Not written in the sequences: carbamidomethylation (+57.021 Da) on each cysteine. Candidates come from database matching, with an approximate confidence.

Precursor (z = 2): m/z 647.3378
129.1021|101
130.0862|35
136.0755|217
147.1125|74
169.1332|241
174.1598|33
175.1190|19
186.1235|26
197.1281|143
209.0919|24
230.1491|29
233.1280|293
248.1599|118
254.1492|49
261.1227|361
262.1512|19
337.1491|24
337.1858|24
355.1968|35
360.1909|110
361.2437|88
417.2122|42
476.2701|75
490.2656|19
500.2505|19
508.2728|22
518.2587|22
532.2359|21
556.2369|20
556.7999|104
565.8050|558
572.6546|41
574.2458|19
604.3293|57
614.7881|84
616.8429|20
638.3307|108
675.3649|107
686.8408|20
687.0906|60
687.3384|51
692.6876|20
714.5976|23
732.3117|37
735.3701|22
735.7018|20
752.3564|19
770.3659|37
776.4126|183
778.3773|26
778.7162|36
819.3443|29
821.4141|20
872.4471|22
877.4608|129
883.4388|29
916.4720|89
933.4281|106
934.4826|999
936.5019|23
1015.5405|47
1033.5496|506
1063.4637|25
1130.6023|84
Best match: YPVGTTAQDLTK
Probability correct: 99%
Other candidates: none
Chemical formula: C57H92N14O20
Calculated mass: 1292.6612 Da
Backbone bonds with an ion: 11 of 11
Neutral mass: 1292.661 Da
Residues whose order the peaks leave open: none
Fragment assignments: y1 at 147.11, y2 at 248.16, y3 at 361.24, y4 at 476.27, y5 at 604.33, y6 at 675.36, y7 at 776.41, y8 at 877.46, y9 at 934.48, y10 at 1033.55, y11 at 1130.60, y11(2+) at 565.81, b2 at 261.12, b3 at 360.19, b4 at 417.21, b5 at 518.26, b9 at 933.43, y1-H2O at 129.10, y1-NH3 at 130.09, y2-H2O at 230.15, y9-H2O at 916.47, y10-H2O at 1015.54, y10-H2O(2+) at 508.27, y11-H2O(2+) at 556.80, b5-H2O at 500.25, a2 at 233.13, a5 at 490.27, prec-H2O(2+) at 638.33, int. PV-CO at 169.13, int. PV at 197.13, int. PVG at 254.15, int. PVGT at 355.20, immonium Y at 136.08

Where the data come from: Protease: trypsin. Run on Q Exactive HF.